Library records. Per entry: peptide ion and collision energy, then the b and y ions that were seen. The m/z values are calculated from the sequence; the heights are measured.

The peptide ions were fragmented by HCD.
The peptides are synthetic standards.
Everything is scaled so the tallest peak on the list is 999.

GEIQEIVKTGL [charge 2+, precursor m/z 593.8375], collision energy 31
132.102 93 y1
187.071 506 b2
189.123 140 y2
290.171 182 y3
300.155 259 b3
315.713 51 y6^2
418.266 999 y4
428.214 52 b4
444.263 71 y8^2
500.806 41 y9^2
517.334 687 y5
557.257 182 b5
630.419 443 y6
670.341 92 b6
759.461 699 y7
769.409 64 b7
887.520 290 y8
998.552 53 b9
1000.604 52 y9
1055.573 24 b10

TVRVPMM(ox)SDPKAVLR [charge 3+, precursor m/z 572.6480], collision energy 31
175.119 148 y1
201.123 25 b2
277.176 24 b5^2
288.203 22 y2
293.705 36 y5^2
342.232 999 y6^2
357.224 32 b3
387.271 24 y3
399.745 13 y7^2
416.214 34 b7^2
443.261 10 y8^2
456.293 48 b4
458.309 277 y4
586.404 117 y5
630.826 18 y11^2
665.336 24 b12^2
680.360 17 y12^2
683.456 152 y6
684.386 34 b6
714.871 22 b13^2
758.410 17 y13^2
771.413 40 b14^2
885.515 28 y8
1033.480 293 b9

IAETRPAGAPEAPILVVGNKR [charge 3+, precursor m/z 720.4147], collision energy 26
175.119 175 y1
185.128 87 b2
393.253 173 y7^2
474.278 332 y4
498.322 999 y9^2
533.840 238 y10^2
547.285 360 b11^2
571.320 80 b5
573.347 424 y5
582.804 501 b12^2
631.330 443 b13^2
646.888 238 y12^2
672.415 526 y6
687.872 342 b14^2
744.414 211 b15^2
785.499 470 y7
794.962 113 y16^2
867.468 475 b9
898.583 156 y8
988.058 129 y19^2
995.636 734 y9
1093.564 175 b11
1164.601 605 b12

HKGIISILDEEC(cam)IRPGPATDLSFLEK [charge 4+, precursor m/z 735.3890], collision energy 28
147.113 199 y1
276.155 66 y2
318.695 54 b6^2
375.237 229 b7^2
389.239 80 y3
436.267 94 b4
489.293 273 b9^2
536.308 86 y4
549.351 197 b5
623.340 119 y5
636.383 268 b6
698.350 154 b12^2
715.886 150 y13^2
735.044 699 b20^3
736.424 170 y6
749.467 456 b7
772.428 245 y14^2
832.943 65 b14^2
851.451 106 y7
852.443 647 y15^2
862.551 90 b8
916.964 591 y16^2
931.481 122 b25^3
952.499 110 y8
958.507 109 b17^2
981.485 446 y17^2
1038.999 999 y18^2
1095.541 344 y19^2
1274.663 61 y12